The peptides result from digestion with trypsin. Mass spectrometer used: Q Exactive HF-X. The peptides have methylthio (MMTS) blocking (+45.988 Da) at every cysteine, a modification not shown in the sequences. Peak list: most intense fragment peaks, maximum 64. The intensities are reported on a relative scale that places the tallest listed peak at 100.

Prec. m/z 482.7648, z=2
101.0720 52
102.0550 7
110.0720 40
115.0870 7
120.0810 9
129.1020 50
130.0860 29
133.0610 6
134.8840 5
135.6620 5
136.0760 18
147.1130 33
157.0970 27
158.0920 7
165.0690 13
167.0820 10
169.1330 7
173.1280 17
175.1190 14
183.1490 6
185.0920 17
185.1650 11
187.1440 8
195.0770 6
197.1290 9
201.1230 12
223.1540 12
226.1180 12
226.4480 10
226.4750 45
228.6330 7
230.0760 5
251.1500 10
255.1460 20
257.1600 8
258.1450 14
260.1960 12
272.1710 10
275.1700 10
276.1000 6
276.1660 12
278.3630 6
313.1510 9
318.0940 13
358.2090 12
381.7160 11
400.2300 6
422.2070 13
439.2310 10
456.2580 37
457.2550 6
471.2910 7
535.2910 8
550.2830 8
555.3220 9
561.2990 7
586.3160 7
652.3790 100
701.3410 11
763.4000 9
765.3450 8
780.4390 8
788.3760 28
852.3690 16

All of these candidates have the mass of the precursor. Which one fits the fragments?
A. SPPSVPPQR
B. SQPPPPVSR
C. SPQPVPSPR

Choice C, SPQPVPSPR. b and y ions matched to peaks: 4 for A, 4 for B and 9 for C.

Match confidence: confident
Explained peaks:
m/z 101.0720: immonium Q
m/z 157.0970: a2
m/z 158.0920: y1-17
m/z 167.0820: b2-18
m/z 175.1190: y1
m/z 185.0920: b2
m/z 228.6330: y4(2+)
m/z 255.1460: y2-17
m/z 272.1710: y2
m/z 313.1510: b3
m/z 381.7160: y7-18(2+)
m/z 439.2310: y4-17
m/z 456.2580: y4
m/z 555.3220: y5
m/z 652.3790: y6
m/z 763.4000: y7-17
m/z 780.4390: y7